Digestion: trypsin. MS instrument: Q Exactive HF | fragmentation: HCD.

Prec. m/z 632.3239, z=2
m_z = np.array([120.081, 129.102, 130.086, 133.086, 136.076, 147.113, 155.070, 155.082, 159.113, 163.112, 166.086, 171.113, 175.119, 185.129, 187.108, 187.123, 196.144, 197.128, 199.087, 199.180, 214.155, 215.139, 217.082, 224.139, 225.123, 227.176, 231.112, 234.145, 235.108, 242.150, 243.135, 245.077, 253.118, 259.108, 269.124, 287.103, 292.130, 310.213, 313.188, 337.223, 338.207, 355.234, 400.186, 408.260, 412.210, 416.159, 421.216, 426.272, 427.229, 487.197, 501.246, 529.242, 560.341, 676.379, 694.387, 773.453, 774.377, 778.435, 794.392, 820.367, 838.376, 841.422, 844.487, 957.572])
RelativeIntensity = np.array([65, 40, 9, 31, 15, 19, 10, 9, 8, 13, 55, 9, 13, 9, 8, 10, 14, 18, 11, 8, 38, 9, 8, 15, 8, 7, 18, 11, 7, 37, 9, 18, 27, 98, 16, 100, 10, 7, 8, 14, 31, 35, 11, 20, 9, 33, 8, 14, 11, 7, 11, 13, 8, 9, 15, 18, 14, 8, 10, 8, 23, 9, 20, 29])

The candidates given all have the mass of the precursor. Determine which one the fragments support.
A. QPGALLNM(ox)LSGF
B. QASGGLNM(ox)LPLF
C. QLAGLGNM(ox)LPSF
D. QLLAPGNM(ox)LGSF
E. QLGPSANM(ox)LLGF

Final answer: D, QLLAPGNM(ox)LGSF. The b and y ions that match come to 3 for A, 1 for B, 4 for C, 8 for D and 2 for E.

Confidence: very high
Interpreted peaks:
166.086 y1 +F
253.118 y2 +S
838.376 y8
242.150 b2 +QL
355.234 b3 +L
426.272 b4 +A
694.387 b7 +PGN
841.422 b8 +M(ox)
235.108 y2-H2O
292.130 y3-H2O
774.377 y8-CH4SO
820.367 y8-H2O
224.139 b2-H2O
225.123 b2-NH3
337.223 b3-H2O
338.207 b3-NH3
408.260 b4-H2O
676.379 b7-H2O
214.155 a2
269.124 internal PGN
416.159 internal PGNM(ox)
529.242 internal PGNM(ox)L
120.081 imm(F)